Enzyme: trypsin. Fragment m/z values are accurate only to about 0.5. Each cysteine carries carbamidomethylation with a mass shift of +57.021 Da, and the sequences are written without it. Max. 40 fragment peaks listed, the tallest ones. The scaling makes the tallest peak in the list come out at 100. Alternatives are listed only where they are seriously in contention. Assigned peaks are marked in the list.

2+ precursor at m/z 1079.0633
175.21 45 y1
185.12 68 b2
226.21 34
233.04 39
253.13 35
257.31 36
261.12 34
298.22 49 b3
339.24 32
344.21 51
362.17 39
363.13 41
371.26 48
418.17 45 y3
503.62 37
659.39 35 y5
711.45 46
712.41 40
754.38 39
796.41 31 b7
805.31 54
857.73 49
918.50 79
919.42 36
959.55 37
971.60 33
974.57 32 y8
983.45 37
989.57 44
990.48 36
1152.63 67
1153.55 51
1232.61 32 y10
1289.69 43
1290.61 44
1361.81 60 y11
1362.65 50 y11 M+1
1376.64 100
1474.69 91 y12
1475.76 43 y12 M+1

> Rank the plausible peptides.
{"ALLEQKIEEEMLALQNER": "near certain"}

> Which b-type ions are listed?
b2, b3 and b7.

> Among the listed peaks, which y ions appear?
y1, y3, y5, y8, y10, y11 and y12.